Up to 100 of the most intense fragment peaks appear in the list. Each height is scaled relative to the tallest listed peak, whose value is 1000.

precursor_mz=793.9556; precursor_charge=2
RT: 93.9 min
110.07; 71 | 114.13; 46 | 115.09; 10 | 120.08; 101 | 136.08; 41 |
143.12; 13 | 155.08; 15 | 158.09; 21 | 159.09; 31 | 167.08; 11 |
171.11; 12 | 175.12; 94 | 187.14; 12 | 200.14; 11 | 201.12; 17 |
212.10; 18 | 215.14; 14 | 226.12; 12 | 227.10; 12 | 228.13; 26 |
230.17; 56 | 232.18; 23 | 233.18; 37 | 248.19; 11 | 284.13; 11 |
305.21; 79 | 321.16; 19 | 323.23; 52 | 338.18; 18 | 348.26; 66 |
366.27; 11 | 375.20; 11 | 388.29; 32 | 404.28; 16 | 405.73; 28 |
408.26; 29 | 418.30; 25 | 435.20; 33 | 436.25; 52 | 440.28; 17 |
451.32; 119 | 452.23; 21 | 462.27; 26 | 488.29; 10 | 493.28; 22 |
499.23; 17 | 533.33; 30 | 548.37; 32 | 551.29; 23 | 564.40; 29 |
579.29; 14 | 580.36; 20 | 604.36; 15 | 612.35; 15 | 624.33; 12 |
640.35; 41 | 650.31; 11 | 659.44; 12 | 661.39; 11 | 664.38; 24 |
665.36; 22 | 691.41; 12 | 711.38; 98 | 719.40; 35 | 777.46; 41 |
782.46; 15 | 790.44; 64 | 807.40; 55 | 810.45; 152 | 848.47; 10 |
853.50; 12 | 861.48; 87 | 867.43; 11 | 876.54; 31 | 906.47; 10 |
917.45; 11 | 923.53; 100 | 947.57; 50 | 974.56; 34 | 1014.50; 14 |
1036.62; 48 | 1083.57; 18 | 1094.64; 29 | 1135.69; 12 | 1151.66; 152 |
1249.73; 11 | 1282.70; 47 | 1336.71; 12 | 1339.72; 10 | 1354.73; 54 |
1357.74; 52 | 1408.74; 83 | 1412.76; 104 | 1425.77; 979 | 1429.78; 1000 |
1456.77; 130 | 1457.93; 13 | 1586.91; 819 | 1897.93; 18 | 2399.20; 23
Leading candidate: (+304.21)-MGFAVLLVNYR (99%)
Modified residues: a TMTpro tag on the N-terminus | Formula: C68[13C]7H120N16[15N]2O17S | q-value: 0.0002 | Taxon: Rattus norvegicus | Stretches of unproven order: none
Identified fragments: 1586.91: precursor; 1151.66: y10; 810.45: b5; 120.08: imm(F); 923.53: b6; 711.38: b4; 175.12: y1; 305.21: cleaved tag; 436.25: b1; 947.57: y8; 1036.62: b7; 777.46: y6; 640.35: b3; 136.08: imm(Y); 435.20: y3-NH3; 876.54: y7; 408.26: a1; 1094.64: y9; 664.38: y5; 551.29: y4; 493.28: b2; 158.09: y1-NH3; 452.23: y3; 321.16: y2-NH3; 338.18: y2; 440.28: int LLVN; 612.35: a3; 782.46: a5; 1135.69: b8; 375.20: int GFAV; 1249.73: b9

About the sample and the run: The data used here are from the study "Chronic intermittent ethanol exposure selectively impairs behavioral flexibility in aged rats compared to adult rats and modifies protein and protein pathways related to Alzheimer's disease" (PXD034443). Species sampled: Rattus norvegicus. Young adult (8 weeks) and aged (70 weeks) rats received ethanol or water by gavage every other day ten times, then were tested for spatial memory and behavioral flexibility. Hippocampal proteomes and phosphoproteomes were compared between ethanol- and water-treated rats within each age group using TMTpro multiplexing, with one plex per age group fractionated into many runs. The sample: material: hippocampus; time: aged (70 weeks old at start); tmt mix: ethanol gavage and water gavage rats; fraction: 6. Digested with trypsin. The instrument was Q Exactive HF.